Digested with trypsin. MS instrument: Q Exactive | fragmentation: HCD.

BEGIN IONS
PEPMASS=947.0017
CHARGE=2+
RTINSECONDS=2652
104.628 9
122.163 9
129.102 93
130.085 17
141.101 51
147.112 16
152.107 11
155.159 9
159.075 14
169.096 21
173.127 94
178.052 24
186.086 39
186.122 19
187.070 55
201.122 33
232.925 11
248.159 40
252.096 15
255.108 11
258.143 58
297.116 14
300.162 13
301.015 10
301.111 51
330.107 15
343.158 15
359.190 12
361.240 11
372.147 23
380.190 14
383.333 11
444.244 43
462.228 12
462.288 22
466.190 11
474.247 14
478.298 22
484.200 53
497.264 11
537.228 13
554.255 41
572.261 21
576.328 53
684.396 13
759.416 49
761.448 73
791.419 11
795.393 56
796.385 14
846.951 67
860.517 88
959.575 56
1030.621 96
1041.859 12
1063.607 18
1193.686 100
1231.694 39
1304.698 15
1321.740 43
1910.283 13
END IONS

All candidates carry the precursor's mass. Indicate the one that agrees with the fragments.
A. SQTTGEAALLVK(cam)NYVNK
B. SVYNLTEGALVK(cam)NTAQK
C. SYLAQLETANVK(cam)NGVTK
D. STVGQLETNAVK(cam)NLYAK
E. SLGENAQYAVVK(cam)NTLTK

The answer is SLGENAQYAVVK(cam)NTLTK, option E. The b and y ions that match come to 1 for A, 1 for B, 2 for C, 1 for D and 15 for E.

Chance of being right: 0.90
Interpreted peaks:
147.112 → y1 +K
248.159 → y2 +T
361.240 → y3 +L
462.288 → y4 +T
576.328 → y5 +N
761.448 → y6 +K(cam)
860.517 → y7 +V
959.575 → y8 +V
1030.621 → y9 +A
1193.686 → y10 +Y
1321.740 → y11 +Q
846.951 → y15++
201.122 → b2 +SL
258.143 → b3 +G
572.261 → b6 +ENA
129.102 → y1-H2O
130.085 → y1-NH3
1304.698 → y11-NH3
484.200 → b5-NH3
554.255 → b6-H2O
173.127 → a2
159.075 → int. GE-CO
186.086 → int. NA
187.070 → int. GE
300.162 → int. K(cam)N
301.111 → int. GEN
372.147 → int. GENA
462.228 → int. QYAV